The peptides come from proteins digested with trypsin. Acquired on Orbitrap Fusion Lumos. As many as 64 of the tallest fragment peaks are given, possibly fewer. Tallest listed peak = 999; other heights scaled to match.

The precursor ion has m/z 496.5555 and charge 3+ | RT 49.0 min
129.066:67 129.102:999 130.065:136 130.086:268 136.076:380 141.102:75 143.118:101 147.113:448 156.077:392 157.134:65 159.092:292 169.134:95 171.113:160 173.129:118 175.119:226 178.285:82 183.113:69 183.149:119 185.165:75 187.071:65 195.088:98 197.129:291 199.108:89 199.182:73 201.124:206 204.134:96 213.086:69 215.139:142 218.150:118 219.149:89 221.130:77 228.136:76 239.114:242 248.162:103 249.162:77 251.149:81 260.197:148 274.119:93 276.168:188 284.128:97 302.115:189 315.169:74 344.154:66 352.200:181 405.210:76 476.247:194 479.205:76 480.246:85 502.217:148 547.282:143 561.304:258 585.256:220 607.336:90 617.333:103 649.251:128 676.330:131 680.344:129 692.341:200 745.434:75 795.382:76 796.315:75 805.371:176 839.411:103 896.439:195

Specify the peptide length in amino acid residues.
It contains 11 residues.

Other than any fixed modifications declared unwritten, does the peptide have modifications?
Affirmative: deamidation on Q3 and oxidation on M5.

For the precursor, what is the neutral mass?
From (m/z − 1.00728) × 3 we get 1486.645 Da.

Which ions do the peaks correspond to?
y1-H2O (129.102); y1-NH3 (130.086); y1 (147.113); immonium W (159.092); y2 (260.197); b4 (502.217); y4 (561.304); b5-CH4SO (585.256); b5 (649.251); y5 (692.341); b6 (796.315); y6 (839.411)

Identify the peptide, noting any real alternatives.
KDQ[+0.9840]EM[+15.9949]FMDWIK
Certainty: 0.95

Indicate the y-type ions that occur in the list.
y1, y2, y4, y5 and y6.